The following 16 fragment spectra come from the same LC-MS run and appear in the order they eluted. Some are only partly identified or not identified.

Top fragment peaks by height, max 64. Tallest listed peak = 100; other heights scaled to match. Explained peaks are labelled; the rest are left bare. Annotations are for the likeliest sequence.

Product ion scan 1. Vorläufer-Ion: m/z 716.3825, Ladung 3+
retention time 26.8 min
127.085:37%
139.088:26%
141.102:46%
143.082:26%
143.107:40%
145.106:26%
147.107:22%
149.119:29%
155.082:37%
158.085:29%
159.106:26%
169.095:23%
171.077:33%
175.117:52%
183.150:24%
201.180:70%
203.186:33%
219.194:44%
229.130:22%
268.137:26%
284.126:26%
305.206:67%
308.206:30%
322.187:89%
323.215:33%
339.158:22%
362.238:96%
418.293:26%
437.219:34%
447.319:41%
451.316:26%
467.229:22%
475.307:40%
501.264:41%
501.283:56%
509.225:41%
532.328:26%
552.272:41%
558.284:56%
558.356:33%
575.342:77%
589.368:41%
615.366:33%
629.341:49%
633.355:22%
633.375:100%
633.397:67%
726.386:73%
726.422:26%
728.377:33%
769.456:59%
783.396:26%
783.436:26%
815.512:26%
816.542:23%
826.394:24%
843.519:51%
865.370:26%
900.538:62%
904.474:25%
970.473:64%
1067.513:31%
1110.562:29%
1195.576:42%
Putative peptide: no reliable match

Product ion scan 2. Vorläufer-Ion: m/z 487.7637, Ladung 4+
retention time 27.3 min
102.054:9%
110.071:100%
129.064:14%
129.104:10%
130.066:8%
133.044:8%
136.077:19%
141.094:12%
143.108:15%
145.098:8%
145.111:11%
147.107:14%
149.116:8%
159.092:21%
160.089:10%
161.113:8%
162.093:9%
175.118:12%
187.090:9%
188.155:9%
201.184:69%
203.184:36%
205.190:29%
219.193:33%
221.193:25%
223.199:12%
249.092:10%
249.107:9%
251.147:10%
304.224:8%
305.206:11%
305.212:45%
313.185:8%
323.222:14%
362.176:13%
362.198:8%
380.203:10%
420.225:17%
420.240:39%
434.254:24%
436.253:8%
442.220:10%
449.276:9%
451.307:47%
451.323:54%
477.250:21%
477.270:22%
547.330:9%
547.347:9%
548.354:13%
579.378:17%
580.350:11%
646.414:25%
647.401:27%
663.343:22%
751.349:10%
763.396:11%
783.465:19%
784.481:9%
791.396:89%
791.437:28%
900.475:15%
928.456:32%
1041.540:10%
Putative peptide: unknown

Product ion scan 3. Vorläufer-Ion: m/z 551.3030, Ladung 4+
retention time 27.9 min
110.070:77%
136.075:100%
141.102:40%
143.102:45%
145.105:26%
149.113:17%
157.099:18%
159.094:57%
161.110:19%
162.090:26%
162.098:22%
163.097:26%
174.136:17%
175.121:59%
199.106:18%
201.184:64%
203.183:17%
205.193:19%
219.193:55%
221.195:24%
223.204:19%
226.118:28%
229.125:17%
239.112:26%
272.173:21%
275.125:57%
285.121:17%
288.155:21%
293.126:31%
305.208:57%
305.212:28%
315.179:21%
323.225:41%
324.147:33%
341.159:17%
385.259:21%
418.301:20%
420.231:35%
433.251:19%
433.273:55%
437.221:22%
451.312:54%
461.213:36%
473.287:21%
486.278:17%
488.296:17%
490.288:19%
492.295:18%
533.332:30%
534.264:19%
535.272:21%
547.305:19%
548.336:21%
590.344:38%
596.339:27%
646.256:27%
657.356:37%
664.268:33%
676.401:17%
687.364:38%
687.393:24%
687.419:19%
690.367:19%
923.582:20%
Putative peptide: unknown

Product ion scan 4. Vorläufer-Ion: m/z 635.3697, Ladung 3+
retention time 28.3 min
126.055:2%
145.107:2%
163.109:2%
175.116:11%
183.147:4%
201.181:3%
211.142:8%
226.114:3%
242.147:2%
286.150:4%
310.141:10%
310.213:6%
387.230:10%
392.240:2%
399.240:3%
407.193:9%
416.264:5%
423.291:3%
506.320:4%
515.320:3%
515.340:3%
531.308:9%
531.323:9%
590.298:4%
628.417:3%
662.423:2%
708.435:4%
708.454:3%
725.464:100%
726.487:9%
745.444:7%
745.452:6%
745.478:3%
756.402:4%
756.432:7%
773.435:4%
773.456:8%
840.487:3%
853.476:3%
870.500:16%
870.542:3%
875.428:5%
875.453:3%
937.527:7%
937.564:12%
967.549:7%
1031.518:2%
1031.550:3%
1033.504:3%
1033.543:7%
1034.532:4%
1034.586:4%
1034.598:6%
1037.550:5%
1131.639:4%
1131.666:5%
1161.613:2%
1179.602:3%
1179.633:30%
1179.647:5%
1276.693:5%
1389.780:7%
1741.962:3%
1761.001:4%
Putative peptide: not identified

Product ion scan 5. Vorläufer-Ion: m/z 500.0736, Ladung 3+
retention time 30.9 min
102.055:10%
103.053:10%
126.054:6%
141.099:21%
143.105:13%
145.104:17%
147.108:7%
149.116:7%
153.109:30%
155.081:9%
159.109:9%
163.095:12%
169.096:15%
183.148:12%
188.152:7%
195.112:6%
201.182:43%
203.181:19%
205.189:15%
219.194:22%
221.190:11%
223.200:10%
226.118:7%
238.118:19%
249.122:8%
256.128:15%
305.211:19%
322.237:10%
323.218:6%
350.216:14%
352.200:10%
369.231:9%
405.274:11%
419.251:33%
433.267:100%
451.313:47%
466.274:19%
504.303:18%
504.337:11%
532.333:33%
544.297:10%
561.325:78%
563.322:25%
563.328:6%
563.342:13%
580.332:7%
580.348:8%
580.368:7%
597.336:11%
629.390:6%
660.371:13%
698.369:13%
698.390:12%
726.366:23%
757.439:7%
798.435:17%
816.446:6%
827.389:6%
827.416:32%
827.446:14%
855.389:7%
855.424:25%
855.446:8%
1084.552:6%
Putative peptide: not identified

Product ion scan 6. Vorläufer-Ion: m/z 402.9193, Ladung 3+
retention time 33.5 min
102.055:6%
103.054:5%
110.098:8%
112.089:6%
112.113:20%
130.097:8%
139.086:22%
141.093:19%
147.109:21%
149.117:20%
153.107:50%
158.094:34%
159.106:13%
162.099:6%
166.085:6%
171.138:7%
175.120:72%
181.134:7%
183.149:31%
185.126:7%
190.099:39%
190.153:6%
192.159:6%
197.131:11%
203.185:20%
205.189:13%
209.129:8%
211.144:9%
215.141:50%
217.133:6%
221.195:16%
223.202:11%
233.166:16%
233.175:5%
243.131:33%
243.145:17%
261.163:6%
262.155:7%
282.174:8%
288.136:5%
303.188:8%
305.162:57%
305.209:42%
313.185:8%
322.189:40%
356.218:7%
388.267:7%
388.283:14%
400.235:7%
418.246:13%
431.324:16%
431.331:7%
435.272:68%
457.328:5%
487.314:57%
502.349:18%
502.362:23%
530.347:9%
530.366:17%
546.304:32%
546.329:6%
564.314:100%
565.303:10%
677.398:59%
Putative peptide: no confident match

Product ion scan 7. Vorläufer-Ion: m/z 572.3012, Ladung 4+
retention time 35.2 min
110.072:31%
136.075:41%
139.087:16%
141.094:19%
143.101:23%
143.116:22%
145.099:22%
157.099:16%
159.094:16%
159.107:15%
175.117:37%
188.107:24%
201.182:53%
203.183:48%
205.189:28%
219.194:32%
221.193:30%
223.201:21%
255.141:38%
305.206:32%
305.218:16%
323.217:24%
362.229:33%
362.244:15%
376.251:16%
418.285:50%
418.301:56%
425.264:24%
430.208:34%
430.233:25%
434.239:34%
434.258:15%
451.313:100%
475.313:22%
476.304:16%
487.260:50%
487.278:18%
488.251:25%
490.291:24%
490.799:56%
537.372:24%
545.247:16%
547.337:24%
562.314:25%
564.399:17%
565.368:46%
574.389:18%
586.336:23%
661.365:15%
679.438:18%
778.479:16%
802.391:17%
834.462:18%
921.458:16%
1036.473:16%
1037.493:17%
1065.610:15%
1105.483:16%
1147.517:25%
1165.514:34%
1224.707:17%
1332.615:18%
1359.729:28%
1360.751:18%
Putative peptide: no peptide assigned

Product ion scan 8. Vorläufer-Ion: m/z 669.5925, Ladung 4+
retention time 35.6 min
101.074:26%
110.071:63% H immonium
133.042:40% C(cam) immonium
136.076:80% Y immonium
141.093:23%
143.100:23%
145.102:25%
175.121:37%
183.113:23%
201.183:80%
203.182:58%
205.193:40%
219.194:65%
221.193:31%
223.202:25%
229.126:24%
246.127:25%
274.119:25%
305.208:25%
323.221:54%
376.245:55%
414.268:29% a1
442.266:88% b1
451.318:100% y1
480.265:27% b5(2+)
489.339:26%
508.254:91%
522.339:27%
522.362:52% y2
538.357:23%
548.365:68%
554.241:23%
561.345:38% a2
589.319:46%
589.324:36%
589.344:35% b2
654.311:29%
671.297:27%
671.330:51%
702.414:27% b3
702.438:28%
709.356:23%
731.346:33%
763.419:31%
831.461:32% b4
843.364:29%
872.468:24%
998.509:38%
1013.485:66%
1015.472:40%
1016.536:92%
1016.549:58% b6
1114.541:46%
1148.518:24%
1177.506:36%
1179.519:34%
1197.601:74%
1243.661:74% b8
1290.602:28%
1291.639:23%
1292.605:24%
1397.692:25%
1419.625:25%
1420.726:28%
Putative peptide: (+304.21)-HFIEQGINVC(+57.02)LC(+57.02)QSYAK(+304.21) - 65%; alternatively anything else - 35%

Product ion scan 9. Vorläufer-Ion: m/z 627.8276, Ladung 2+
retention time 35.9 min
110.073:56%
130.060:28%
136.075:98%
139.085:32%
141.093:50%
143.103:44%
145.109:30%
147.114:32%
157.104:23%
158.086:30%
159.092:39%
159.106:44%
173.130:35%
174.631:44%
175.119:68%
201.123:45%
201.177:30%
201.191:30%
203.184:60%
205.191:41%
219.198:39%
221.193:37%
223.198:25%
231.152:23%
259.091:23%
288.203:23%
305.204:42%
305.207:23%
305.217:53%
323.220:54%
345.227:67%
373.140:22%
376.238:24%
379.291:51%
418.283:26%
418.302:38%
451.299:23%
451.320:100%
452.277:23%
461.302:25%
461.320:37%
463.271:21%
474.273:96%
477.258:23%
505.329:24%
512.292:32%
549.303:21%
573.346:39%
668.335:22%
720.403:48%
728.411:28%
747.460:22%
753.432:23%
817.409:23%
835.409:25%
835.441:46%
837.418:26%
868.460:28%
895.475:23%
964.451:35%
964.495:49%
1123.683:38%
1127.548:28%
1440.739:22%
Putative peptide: none found

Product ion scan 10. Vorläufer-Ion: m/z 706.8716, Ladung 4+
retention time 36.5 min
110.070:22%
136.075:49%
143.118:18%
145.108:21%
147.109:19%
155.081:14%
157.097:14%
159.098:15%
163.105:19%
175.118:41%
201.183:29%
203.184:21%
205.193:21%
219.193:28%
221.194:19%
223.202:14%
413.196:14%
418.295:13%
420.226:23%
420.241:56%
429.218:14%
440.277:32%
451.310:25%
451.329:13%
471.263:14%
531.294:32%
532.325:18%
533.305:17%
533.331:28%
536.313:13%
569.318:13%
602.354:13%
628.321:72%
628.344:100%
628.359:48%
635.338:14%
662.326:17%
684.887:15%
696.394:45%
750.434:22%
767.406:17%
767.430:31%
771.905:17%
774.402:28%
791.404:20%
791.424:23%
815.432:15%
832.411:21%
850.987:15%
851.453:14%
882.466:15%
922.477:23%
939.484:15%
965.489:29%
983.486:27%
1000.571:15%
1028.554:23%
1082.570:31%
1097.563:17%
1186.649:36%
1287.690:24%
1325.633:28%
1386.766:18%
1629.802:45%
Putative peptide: unknown

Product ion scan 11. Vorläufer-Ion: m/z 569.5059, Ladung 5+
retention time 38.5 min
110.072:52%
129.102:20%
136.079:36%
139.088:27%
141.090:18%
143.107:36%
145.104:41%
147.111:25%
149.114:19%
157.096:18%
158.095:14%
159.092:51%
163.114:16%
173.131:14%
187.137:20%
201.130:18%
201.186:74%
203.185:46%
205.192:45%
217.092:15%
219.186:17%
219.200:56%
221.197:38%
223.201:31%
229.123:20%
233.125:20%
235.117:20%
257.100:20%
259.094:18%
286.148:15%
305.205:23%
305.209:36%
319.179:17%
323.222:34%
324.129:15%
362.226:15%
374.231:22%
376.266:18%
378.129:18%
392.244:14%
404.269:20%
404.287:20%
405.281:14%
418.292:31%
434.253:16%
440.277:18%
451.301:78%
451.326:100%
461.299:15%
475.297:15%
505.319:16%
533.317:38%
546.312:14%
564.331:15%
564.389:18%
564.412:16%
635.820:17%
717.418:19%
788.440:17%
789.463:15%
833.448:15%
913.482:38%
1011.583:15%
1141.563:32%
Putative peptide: no confident match

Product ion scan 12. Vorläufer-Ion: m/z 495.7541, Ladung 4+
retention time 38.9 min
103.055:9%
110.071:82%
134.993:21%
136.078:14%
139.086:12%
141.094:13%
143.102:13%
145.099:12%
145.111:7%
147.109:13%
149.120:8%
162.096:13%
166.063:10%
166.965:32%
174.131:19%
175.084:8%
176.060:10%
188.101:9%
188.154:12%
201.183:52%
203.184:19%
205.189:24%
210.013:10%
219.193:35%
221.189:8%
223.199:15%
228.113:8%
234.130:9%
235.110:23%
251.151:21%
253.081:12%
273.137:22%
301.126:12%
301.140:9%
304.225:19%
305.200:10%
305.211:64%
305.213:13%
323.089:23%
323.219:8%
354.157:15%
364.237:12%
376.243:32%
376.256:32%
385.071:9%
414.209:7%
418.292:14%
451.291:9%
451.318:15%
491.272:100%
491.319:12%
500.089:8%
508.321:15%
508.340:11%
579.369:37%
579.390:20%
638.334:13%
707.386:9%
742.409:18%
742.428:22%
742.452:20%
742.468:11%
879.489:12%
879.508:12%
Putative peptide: unidentified

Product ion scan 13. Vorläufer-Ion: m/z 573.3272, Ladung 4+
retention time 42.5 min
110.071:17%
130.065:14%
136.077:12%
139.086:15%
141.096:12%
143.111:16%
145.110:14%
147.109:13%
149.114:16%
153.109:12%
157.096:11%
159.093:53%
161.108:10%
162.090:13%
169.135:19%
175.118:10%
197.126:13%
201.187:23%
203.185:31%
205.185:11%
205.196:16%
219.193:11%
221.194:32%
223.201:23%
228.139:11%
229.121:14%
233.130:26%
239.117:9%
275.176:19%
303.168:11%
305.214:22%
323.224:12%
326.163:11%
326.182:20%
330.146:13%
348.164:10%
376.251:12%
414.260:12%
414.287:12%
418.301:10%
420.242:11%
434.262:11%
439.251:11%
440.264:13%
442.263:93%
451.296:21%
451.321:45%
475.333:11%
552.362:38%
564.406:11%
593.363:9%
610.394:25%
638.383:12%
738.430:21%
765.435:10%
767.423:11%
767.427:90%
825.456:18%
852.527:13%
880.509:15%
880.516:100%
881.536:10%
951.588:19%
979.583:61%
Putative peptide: unknown

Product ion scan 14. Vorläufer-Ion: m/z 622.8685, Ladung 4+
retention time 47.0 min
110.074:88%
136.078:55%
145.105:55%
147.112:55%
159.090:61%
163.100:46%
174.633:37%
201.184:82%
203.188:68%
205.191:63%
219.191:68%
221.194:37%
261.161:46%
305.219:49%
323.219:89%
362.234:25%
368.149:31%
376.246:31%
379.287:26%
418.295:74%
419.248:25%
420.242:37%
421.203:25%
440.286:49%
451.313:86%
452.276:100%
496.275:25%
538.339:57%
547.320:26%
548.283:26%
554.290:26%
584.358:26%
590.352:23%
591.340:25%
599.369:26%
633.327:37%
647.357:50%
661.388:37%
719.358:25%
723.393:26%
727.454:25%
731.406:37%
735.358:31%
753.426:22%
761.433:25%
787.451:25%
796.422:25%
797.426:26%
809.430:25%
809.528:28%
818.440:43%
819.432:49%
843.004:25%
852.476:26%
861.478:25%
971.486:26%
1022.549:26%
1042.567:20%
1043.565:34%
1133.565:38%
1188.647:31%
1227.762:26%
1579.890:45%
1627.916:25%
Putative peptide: unknown

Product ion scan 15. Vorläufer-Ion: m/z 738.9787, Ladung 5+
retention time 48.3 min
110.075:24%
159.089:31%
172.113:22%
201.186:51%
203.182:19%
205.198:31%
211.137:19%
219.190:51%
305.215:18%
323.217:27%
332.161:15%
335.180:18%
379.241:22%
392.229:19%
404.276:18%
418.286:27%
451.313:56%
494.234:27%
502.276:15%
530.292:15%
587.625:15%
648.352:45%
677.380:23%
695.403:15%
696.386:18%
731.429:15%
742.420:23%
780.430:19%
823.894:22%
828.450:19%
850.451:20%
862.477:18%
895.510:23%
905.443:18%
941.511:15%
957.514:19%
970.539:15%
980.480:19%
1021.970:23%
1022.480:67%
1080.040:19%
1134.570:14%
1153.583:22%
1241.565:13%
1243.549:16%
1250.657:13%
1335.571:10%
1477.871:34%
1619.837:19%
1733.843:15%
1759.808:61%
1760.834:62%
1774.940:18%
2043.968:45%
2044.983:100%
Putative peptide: unknown

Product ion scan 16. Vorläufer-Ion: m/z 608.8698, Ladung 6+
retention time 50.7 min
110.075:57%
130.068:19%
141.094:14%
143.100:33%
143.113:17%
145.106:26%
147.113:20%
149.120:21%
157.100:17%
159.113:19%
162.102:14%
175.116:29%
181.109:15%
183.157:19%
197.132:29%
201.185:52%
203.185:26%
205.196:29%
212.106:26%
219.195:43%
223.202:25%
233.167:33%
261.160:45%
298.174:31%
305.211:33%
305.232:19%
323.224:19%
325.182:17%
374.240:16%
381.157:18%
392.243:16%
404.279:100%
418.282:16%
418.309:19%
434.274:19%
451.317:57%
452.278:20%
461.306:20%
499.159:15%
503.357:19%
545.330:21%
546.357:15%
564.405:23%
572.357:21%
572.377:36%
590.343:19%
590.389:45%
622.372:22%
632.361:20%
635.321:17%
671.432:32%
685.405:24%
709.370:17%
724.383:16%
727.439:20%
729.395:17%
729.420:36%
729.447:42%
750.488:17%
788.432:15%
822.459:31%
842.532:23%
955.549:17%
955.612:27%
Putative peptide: no peptide assigned

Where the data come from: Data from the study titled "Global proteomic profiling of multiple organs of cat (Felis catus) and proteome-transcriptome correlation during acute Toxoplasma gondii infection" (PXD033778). The sample was taken from Felis catus. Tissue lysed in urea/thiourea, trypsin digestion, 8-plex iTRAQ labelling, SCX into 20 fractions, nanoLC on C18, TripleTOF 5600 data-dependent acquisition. Sample conditions: time: 7 days post-infection. The protease here was trypsin. The instrument in this experiment was TripleTOF 5600.